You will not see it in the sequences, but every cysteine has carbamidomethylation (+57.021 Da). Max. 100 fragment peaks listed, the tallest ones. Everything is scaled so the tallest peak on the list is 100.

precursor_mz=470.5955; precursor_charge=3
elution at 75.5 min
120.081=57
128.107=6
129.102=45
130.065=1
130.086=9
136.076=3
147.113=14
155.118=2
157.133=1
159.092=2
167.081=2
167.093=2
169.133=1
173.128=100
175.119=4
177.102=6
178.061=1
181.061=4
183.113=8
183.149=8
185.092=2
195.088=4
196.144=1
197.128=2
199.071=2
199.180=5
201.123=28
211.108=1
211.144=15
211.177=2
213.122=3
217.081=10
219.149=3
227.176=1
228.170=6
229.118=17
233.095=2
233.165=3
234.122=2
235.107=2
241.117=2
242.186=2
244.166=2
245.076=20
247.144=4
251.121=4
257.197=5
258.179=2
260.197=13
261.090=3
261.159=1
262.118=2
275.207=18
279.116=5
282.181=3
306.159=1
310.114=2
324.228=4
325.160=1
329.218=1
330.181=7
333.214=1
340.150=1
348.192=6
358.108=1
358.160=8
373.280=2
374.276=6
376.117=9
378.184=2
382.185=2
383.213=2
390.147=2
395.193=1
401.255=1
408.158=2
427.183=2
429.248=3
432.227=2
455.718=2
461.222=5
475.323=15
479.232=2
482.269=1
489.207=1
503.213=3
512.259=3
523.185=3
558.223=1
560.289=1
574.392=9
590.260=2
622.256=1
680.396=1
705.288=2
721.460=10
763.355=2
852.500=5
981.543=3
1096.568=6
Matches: {"SLIDEMFVTVKK": "99%"}
Modifications: none; Formula: C64H108N14O19S; Theoretical neutral mass: 1408.7636 Da; Precursor mass error: +0.8 ppm; Share of listed intensity explained: 75%; Bonds covered: 10 of 11; Protein's organism: Treponema denticola
Fragment annotation: y1 147.113; y2 275.207; y3 374.276; y4 475.323; y5 574.392; y6 721.460; y7 852.500; y8 981.543; y9 1096.568; b2 201.123; y1-H2O 129.102; y1-NH3 130.086; y2-H2O 257.197; y2-NH3 258.179; y8-H2O++ 482.269; b2-H2O 183.113; a2 173.128; int LI-CO 199.180; int DE-CO 217.081; int FV-CO 219.149; int LI 227.176; int VK 228.170; int ID 229.118; int EM-CO 233.095; int DE 245.076; int FV 247.144; int MF-CO 251.121; int EM 261.090; int MF 279.116; int TVK 329.218; int FVT-H2O 330.181; int IDE-H2O 340.150; int FVT 348.192; int DEM-H2O 358.108; int IDE 358.160; int DEM 376.117; int MFV 378.184; int EMF-H2O 390.147; int EMF 408.158; int MFVT 479.232; int DEMF 523.185; imm F 120.081

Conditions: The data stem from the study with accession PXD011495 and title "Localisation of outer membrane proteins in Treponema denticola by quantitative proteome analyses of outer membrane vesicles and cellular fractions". Organism of origin: Treponema denticola ATCC 35405. Conditions of this sample: strain: ATCC 35405. The enzyme used for digestion was trypsin. What were the spectra measured on? Q Exactive.